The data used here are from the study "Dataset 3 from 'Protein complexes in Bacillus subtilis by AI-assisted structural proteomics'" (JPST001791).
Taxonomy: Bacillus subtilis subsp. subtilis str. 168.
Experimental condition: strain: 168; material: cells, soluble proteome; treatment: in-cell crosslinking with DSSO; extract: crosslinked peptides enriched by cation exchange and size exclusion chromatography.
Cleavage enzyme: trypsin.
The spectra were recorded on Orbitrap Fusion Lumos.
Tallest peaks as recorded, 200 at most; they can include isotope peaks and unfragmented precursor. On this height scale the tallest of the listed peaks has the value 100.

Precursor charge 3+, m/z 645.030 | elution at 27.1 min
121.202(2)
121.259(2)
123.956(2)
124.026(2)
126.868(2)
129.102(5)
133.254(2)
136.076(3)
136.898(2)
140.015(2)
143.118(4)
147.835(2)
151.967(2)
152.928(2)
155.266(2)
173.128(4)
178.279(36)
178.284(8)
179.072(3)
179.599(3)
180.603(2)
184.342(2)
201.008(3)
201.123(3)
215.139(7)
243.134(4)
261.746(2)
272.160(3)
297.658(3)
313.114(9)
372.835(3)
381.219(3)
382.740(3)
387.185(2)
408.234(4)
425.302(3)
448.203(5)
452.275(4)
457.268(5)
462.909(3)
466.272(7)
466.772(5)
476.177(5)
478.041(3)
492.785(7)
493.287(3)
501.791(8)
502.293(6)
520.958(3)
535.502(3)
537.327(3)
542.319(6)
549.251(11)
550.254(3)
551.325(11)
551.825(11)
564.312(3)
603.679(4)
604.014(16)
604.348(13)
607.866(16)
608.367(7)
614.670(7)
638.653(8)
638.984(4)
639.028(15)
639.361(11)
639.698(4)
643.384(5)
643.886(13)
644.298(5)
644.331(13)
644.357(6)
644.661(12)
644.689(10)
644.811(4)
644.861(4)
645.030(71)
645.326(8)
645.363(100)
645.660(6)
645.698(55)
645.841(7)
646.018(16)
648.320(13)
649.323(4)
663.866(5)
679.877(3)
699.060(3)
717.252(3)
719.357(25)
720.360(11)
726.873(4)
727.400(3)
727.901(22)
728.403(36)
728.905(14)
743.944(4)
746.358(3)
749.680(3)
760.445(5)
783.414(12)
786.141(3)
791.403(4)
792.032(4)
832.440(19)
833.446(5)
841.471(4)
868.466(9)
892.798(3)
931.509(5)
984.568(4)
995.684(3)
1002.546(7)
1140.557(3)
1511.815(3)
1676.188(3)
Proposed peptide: EIVKHPGAVAVLAVTDEGK [almost certain, 99%]
Chemical formula: C86H145N23O27
Explained intensity: 52%
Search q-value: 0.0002
Taxon: Bacillus subtilis
Neutral mass: 1932.068 Da
Order taken from the database: E1-I2, V3-H5, P6-G7, A8-V9, D16-K19
What each peak is: p(3+)+i at 645.363, p(3+) at 645.030, p(3+)+2i at 645.698, y7 at 719.357, y8 at 832.440, b12(2+) at 607.866, p-H2O(3+) at 639.028, y6 at 648.320, y5 at 549.251, b11(2+)+i at 551.825, p-H2O(3+)+i at 639.361, b11(2+) at 551.325, y7+i at 720.360, b10(2+) at 501.791, b10-H2O(2+) at 492.785, y10 at 1002.546, b9(2+) at 466.272, b12(2+)+i at 608.367, a2 at 215.139, b11-H2O(2+) at 542.319, b10(2+)+i at 502.293, y14(2+) at 663.866, y8+i at 833.446, b13(2+) at 643.384, b9(2+)+i at 466.772, y4 at 448.203, y1-H2O at 129.102, b9-H2O(2+) at 457.268, y9 at 931.509, p-H2O(3+)+2i at 639.698, b2 at 243.134, y6+i at 649.323, b10-H2O at 984.568, internal-AVT at 272.160, b10-H2O(2+)+i at 493.287, y5+i at 550.254, b7(2+) at 381.219, internal-AVTD at 387.185